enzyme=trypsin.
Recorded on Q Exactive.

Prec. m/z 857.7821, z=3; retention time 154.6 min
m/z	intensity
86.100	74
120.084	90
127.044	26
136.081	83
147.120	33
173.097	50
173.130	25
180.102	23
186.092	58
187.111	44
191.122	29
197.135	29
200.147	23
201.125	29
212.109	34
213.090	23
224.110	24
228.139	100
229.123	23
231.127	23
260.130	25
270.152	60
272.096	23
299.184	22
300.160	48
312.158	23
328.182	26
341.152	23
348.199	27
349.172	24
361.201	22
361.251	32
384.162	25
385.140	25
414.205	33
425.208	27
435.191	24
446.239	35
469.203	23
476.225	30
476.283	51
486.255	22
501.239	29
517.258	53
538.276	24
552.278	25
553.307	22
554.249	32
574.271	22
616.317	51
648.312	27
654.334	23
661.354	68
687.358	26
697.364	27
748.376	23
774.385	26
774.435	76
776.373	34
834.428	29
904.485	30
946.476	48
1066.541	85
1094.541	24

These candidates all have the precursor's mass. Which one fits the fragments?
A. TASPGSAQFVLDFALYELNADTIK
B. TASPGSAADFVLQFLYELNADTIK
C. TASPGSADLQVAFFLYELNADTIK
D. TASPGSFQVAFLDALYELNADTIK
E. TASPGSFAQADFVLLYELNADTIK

Final answer: D, TASPGSFQVAFLDALYELNADTIK. Counting the matched b and y ions gives 10 for A, 9 for B, 9 for C, 12 for D and 10 for E.

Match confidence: high
Ion assignments: immonium L/I 86.100, immonium F 120.084, immonium Y 136.081, y1 147.120, b2 173.097, b3 260.130, internal LDA 300.160, internal ALY 348.199, y3 361.251, b5 414.205, y4 476.283, b6 501.239, internal PGSFQV 616.317, b7 648.312, y6 661.354, a8 748.376, y7 774.435, b8 776.373, b10 946.476, y9 1066.541